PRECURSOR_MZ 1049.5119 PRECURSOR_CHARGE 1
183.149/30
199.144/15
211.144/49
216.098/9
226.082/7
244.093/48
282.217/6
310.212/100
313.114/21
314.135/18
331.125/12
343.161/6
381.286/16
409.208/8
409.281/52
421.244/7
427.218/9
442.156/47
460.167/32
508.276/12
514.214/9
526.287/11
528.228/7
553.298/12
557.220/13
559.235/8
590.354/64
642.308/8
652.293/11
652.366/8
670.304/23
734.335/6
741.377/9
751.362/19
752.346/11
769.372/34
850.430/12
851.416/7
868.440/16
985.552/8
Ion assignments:
int(PIV)	310.212
y5	590.354
int(PIVV)	409.281
int(PI)	211.144
b2	244.093
b4-H2O	442.156
b7	769.372
b4	460.167
int(PI-CO)	183.149
b6	670.304
b7-H2O	751.362
int(SEP)	314.135
b8	868.440
int(VV)	199.144
b5	557.220
b8-H2O	850.430
b3	331.125
b7-NH3	752.346
b6-H2O	652.293
int(SEPI)	427.218
a2	216.098
a7	741.377
a6	642.308
b8-NH3	851.416
Candidate: NESEPIVVY [very strong]
Calculated mass: 1048.5077 Da
Precursor error: -2.9 ppm
Intensity explained: 81%
Bonds covered: 7 of 8
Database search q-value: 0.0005
Protein match: Endothelin-converting enzyme 1 (ECE1, P42892)
Protein positions: 362-370
Taxon: Homo sapiens

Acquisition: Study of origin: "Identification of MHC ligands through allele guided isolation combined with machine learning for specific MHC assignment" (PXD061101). Species sampled: Homo sapiens. W6/32 immunoprecipitation of MHC class I from CHAPS lysates, TFA elution, split onto C18 Sep-Pak with 5/20/35/50% ACN or sequential elution, C18 desalting; nanoLC (EASY-nLC 1200, C18-AQ, 44 min) on Orbitrap Exploris 480 / Q Exactive, DDA. Undigested sample; no protease applied. Ions fragmented via HCD.